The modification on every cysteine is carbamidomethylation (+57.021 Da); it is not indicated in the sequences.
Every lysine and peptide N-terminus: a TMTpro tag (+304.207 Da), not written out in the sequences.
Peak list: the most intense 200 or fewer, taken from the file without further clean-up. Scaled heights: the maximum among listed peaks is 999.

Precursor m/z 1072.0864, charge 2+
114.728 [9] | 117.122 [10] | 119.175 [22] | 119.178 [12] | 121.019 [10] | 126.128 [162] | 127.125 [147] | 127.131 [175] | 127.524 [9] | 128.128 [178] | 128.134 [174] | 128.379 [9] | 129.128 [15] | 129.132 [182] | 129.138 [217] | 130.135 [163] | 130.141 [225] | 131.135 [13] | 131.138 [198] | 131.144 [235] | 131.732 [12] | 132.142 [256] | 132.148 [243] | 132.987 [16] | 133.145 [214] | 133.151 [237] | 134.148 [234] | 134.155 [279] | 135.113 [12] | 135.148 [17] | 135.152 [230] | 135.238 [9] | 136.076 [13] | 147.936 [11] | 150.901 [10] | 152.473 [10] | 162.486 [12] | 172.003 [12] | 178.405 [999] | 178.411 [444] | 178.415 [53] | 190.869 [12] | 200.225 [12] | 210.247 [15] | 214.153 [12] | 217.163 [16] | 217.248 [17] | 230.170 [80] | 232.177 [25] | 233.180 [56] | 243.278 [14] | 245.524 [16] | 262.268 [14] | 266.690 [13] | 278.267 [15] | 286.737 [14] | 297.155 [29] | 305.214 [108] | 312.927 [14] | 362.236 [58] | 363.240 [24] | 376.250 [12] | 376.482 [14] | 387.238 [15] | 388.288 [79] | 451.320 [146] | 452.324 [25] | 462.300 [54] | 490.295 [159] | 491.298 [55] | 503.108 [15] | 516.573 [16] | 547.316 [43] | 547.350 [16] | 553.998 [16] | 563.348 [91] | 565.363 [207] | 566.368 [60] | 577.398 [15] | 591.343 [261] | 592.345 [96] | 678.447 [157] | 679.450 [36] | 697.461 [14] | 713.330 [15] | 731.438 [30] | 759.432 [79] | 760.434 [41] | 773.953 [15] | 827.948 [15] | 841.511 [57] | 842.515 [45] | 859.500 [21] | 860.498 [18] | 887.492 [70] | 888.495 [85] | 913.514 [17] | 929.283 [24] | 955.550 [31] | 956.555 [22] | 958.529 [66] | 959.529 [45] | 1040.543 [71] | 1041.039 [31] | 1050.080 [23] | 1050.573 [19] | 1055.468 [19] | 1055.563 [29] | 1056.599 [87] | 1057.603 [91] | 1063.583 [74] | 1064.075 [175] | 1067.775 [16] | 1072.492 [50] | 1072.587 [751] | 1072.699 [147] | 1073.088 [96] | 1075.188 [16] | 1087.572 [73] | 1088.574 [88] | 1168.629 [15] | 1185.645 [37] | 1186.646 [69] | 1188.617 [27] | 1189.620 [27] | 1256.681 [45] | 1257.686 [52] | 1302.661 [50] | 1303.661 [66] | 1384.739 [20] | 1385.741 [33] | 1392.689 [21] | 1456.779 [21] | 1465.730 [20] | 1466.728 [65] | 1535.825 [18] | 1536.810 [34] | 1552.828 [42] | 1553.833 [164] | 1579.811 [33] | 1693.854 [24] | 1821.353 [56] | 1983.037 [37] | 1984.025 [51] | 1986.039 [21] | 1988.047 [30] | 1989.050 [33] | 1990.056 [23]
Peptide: GQTPAQAETNYLNK
Conf.: 0.99
Modified residues: only the fixed ones | Elemental formula: C81[13C]14H153N21[15N]4O30 | Calculated monoisotopic mass: 2142.1566 Da | Intensity explained: 59% | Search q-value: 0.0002 | Taxon: Homo sapiens | Order taken from the database: P4-A5
Peak labels: y1 at 451.32, y2 at 565.36, y3 at 678.45, y4 at 841.51, y5 at 955.55, y6 at 1056.60, y7 at 1185.65, y8 at 1256.68, y9 at 1384.74, y11 at 1552.83, b1 at 362.24, b2 at 490.30, b3 at 591.34, b5 at 759.43, b6 at 887.49, b7 at 958.53, b8 at 1087.57, b9 at 1188.62, b10 at 1302.66, b11 at 1465.73, y2-H2O at 547.35, a2 at 462.30, a3 at 563.35, a5 at 731.44, a6 at 859.50, precursor-NH3(2+) at 1063.58, int PAQ at 297.16, imm. Y at 136.08, intact tag at 305.21, reporter at 126.13, reporter at 127.13, reporter at 127.13, reporter at 128.13, reporter at 128.13, reporter at 129.13, reporter at 129.13, reporter at 129.14, reporter at 130.14, reporter at 130.14, reporter at 131.14, reporter at 131.14, reporter at 131.14, reporter at 132.14, reporter at 132.15, reporter at 133.15, reporter at 133.15, reporter at 134.15, reporter at 134.16, reporter at 135.15, reporter at 135.15, b1+i at 363.24, y1+i at 452.32, b2+i at 491.30, y2+i at 566.37, b3+i at 592.35, y3+i at 679.45, b5+i at 760.43, y4+i at 842.52, a6+i at 860.50, y5+i at 956.56, b7+i at 959.53, y6+i at 1057.60, b8+i at 1088.57, b9+i at 1189.62, y8+i at 1257.69, b10+i at 1303.66, y9+i at 1385.74

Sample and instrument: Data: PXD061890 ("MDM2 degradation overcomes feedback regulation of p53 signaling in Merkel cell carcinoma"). The sample analysed here came from Homo sapiens. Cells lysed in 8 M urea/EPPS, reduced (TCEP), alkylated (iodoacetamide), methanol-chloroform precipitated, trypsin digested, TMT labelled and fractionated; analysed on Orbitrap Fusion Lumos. Protease used: trypsin. For these measurements the instrument was Orbitrap Fusion Lumos and fragmentation was done by HCD.